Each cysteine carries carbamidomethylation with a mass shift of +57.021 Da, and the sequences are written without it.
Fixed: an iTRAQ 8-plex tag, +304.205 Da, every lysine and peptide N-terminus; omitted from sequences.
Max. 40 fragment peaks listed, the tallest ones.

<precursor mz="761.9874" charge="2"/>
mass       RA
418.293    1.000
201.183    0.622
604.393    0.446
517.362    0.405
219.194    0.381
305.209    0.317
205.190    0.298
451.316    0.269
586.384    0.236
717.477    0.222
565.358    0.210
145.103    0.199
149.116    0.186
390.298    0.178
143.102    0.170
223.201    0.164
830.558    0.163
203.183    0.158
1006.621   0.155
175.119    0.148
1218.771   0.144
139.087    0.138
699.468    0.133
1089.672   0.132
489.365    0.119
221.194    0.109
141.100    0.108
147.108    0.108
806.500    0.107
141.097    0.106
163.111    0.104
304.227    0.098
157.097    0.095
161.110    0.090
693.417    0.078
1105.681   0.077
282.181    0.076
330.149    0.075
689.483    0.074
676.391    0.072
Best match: LVSILQNK, probability 0.99
Modifications: only the fixed ones; Monoisotopic mass: 1521.9704 Da; Share of listed intensity explained: 53%; Bond coverage: 7 of 7; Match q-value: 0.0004; Protein: Alanine--tRNA ligase (PHATRDRAFT_15186, B7G7J0); Protein positions: 250-257; Precursor neutral mass: 1521.960 Da; Residues the ladder does not order: none
Marked peaks: 305.209 [intact tag], 390.298 [a1], 418.293 [b1], 451.316 [y1], 489.365 [a2], 517.362 [b2], 565.358 [y2], 586.384 [b3-18], 604.393 [b3], 676.391 [y3-17], 689.483 [a4], 693.417 [y3], 699.468 [b4-18], 717.477 [b4], 806.500 [y4], 830.558 [b5], 1006.621 [y6], 1105.681 [y7]

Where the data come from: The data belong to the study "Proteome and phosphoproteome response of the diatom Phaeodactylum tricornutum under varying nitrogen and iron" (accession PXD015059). The sample under study is from Phaeodactylum tricornutum. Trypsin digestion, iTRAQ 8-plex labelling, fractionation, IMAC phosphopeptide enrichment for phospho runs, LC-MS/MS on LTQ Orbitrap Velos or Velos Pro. Recorded for this sample: material: cells. Digestion enzyme: trypsin. MS used: LTQ Orbitrap Velos.